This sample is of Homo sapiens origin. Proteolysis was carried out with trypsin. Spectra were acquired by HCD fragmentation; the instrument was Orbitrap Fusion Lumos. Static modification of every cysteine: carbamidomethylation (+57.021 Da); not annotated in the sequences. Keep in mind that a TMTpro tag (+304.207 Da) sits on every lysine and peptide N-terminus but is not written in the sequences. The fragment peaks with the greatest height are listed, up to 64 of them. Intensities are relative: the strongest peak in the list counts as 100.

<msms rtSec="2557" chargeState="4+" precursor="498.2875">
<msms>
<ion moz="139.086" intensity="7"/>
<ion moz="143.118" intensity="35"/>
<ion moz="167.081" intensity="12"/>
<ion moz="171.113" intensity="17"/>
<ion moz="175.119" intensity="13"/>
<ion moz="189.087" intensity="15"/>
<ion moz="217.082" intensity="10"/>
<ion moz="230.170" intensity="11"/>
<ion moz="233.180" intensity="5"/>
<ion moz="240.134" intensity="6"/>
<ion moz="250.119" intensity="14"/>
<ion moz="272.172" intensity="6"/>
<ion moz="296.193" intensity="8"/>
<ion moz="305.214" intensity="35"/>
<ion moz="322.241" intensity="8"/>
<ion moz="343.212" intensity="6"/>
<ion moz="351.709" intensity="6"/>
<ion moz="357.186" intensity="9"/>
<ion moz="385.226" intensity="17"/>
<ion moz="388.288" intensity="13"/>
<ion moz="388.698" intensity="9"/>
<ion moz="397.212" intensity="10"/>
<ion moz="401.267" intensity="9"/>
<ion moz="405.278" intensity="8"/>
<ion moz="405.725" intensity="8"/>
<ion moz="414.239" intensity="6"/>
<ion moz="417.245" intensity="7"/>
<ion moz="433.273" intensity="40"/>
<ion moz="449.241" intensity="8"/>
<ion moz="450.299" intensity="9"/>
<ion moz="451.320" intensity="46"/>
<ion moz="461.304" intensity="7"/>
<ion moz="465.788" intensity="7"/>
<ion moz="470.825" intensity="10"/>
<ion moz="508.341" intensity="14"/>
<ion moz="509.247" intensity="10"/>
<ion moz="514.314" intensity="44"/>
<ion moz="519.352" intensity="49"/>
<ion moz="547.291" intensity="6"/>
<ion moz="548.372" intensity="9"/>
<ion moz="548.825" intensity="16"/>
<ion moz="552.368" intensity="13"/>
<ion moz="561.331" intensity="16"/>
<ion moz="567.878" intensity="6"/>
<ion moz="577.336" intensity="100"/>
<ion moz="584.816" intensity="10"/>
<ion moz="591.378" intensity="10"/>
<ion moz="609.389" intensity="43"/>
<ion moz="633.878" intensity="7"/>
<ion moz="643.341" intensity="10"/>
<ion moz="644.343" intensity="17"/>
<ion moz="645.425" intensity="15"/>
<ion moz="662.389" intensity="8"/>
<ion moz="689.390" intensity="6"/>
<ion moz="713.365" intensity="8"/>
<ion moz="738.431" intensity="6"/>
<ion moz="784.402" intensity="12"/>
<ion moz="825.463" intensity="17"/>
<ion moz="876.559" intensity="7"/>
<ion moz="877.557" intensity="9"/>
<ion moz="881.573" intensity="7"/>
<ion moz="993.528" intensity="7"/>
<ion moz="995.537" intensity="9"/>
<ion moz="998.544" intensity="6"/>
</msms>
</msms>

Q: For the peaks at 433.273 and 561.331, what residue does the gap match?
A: The step is 128.058; glutamine (Q) has residue mass 128.059 and matches it.

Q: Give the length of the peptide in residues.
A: 9 residues.

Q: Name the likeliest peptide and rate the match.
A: QQQS[+79.9663]PPKGK (secure)

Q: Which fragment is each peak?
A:
- whole tag, 305.214
- a1, 405.278
- b1, 433.273
- y1, 451.320
- y3^2+, 470.825
- y2, 508.341
- y4^2+, 519.352
- b2, 561.331
- y5^2+, 567.878
- b3, 689.390

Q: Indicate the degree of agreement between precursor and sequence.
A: The calculated m/z is 498.2880, so the error is -1.1 ppm.

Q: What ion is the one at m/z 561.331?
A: That's b2 at m/z 561.331, in other words the first 2 residues (QQ), charge 1+.

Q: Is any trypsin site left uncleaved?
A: Missed after K7; count 1.